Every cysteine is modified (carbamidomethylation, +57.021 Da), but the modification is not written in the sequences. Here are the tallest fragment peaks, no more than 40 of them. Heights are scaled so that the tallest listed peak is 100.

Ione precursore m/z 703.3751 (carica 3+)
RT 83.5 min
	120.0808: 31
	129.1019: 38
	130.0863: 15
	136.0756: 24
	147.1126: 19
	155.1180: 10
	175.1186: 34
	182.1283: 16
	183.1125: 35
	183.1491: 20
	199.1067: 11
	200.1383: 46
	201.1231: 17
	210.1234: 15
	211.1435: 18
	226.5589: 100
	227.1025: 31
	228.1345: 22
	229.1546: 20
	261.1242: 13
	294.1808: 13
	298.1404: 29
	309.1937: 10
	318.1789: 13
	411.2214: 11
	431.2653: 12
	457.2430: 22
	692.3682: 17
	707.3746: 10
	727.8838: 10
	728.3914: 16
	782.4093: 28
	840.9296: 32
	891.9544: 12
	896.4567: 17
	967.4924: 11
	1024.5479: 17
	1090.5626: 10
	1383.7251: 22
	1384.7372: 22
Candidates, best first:
  QVVTPEAPYVKNPLDYFK	high
PTMs: none
Calculated mass: 2107.0990 Da
Bond coverage: 10 of 17
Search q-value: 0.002
Protein's organism: Fervidobacterium changbaicum
Precursor neutral mass: 2107.103 Da
Peptide ends: one end was not made by the enzyme
What each peak is:
* 200.1383 = a2
* 129.1019 = y1-H2O
* 183.1125 = VT-H2O internal
* 840.9296 = y14++
* 227.1025 = PE internal
* 120.0808 = immonium F
* 298.1404 = PEA internal
* 782.4093 = y6
* 136.0756 = immonium Y
* 1384.7372 = y11 13C
* 228.1345 = b2
* 1383.7251 = y11
* 457.2430 = y3
* 183.1491 = PL-CO internal
* 147.1126 = y1
* 211.1435 = PL internal
* 1024.5479 = y8
* 692.3682 = y11++
* 896.4567 = y7
* 201.1231 = VT internal
* 728.3914 = y12++ 13C
* 130.0863 = y1-NH3
* 210.1234 = b2-H2O
* 294.1808 = y2
* 261.1242 = PY internal
* 199.1067 = TP internal
* 411.2214 = b4-NH3
* 967.4924 = b9-H2O
* 309.1937 = b3-H2O
* 707.3746 = b7-H2O
* 727.8838 = y12++

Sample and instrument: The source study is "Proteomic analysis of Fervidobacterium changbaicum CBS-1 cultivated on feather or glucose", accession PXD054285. Origin (species): Fervidobacterium changbaicum. Sample details: strain: CBS-1; genome: CP026721. The protein sample was treated with trypsin for digestion. The instrument used was Orbitrap Exploris 480.